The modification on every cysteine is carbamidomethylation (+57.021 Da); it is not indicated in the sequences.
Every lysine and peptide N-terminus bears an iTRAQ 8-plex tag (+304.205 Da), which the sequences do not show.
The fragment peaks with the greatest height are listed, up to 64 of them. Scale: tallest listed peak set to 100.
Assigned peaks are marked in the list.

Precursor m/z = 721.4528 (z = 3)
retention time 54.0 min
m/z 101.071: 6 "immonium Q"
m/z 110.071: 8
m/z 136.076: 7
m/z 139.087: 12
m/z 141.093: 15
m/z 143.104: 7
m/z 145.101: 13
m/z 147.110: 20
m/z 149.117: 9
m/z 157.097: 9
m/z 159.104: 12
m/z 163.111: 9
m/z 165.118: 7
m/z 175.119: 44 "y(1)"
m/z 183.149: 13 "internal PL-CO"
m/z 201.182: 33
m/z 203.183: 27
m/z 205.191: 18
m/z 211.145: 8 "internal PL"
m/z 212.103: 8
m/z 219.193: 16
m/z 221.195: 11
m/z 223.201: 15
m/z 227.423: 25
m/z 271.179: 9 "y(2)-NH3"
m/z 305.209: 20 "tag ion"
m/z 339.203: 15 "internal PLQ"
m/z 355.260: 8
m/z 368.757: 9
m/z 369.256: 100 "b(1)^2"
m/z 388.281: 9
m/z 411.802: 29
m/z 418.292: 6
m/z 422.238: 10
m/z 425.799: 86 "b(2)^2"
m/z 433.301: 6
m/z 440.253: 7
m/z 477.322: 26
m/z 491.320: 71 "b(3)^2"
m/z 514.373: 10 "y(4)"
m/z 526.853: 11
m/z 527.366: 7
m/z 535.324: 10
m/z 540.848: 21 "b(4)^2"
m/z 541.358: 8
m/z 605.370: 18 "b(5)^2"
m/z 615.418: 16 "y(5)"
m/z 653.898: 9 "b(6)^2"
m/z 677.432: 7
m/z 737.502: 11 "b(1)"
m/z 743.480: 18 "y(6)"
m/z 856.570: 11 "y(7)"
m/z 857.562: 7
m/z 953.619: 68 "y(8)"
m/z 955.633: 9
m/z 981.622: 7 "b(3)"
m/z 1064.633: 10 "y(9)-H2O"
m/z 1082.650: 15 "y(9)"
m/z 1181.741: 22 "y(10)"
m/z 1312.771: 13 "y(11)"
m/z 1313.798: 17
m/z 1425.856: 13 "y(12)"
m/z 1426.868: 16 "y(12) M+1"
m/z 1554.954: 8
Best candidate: KLMVEPLQTILIR - very strong, 99%
Mods: only the fixed ones; Chemical formula: C85[13C]14H176N24[15N]2O24S; Precursor mass error: -5.4 ppm; Share of listed intensity explained: 58%; Bond coverage: 10 of 12; Measured neutral mass: 2161.337 Da; Order not fixed by the main ion series: none

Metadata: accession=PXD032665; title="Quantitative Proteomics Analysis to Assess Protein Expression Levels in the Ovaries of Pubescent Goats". Species sampled: Capra hircus. The sample: strain: Anhui white goat; material: ovary; itraq mix: prepubertal and pubertal ovaries. Proteins were proteolysed with trypsin. Instrument | Q Exactive HF.